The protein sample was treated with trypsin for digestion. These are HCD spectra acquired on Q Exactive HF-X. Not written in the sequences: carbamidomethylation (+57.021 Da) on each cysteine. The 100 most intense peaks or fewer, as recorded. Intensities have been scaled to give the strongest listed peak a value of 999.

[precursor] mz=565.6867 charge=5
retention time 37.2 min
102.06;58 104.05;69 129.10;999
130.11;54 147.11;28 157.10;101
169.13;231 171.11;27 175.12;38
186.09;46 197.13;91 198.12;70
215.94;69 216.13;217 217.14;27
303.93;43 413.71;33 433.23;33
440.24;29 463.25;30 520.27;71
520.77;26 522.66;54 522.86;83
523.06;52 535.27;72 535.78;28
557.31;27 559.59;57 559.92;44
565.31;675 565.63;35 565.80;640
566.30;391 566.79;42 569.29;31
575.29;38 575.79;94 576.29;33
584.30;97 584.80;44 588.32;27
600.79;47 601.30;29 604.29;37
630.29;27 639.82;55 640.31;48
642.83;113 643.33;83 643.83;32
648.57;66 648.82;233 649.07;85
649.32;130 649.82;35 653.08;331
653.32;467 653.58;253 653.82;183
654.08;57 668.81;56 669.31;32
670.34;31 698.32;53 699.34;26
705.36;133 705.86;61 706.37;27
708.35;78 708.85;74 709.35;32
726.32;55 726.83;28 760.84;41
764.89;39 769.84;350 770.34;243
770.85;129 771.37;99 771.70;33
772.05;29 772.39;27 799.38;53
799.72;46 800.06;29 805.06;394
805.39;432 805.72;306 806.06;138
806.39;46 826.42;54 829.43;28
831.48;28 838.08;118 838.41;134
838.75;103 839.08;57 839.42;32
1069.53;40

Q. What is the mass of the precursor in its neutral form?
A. Multiplying (m/z − 1.00728) by 5 gives a neutral mass of 2823.397 Da.

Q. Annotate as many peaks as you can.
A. y1 at 175.12 | y3 at 440.24 | y5 at 698.32 | y6 at 826.42 | y6^2 at 413.71 | y7^2 at 463.25 | y8^2 at 520.27 | y9^2 at 584.30 | y10^2 at 648.82 | y11^2 at 705.36 | y19^3 at 771.37 | y20^3 at 805.06 | y21^3 at 838.08 | y22^5 at 522.66 | b2 at 216.13 | b3^2 at 157.10 | b12^2 at 642.83 | b13^2 at 708.35 | b14^2 at 764.89 | b15^2 at 829.43 | y9-H2O^2 at 575.29 | y9-NH3^2 at 575.79 | y10-H2O^2 at 639.82 | b2-H2O at 198.12 | b13-H2O^2 at 699.34 | imm E at 102.06 | imm M at 104.05 | b2 isotope at 217.14 | y22^5 isotope at 522.86 | y22^5 2nd isotope at 523.06 | y9-NH3^2 isotope at 576.29 | y9^2 isotope at 584.80 | y10-H2O^2 isotope at 640.31 | b12^2 isotope at 643.33 | b12^2 2nd isotope at 643.83 | y10^2 isotope at 649.32 | y10^2 2nd isotope at 649.82 | y11^2 isotope at 705.86 | y11^2 2nd isotope at 706.37 | b13^2 isotope at 708.85 | b13^2 2nd isotope at 709.35 | y19^3 isotope at 771.70 | y20^3 isotope at 805.39 | y20^3 2nd isotope at 805.72 | y20^3 3rd isotope at 806.06 | y21^3 isotope at 838.41 | y21^3 2nd isotope at 838.75 | y21^3 3rd isotope at 839.08

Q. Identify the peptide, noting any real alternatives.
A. SKPVTSRPQSSEMLEQNVKEEHQR
Confidence: 99%
Close rivals: none